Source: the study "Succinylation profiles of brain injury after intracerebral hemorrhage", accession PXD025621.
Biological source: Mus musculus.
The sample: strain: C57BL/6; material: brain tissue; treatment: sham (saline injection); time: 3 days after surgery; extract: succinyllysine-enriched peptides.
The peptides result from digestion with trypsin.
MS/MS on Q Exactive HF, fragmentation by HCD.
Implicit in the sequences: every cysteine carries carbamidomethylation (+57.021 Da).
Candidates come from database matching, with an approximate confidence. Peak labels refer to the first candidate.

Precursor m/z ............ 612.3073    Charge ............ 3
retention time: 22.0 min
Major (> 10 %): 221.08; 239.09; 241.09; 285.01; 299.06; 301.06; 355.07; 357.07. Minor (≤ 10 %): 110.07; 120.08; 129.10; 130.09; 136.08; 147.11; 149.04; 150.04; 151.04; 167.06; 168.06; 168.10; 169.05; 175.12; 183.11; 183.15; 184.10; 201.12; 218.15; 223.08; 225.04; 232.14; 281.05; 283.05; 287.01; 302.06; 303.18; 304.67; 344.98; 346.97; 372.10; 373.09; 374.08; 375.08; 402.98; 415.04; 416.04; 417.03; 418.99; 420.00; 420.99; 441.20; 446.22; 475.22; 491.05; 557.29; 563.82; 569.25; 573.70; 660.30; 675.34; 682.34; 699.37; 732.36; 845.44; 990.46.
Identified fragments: 175.12: y1 +R, 232.14: y2 +G, 475.22: y4 +NE, 675.34: y6 +SL, 732.36: y7 +G, 845.44: y8 +I, 990.46: b8, 110.07: imm(H), 136.08: imm(Y)
Proposed sequence: IGHGYK[+100.0160]YAIGSLNEGR (confidence 90%)
PTMs: succinylation on K6
Molecular formula: C81H123N23O26
Theoretical neutral mass: 1833.9010 Da
Mass error: -0.5 ppm
Bonds covered: 6 of 15
Protein match: Short/branched chain specific acyl-CoA dehydrogenase, mitochondrial (Acadsb, Q9DBL1)
Position in protein: 279-294
Species: Mus musculus
Measured neutral mass: 1833.900 Da
Residues the ladder does not order: I1-A8, S11-L12, N13-E14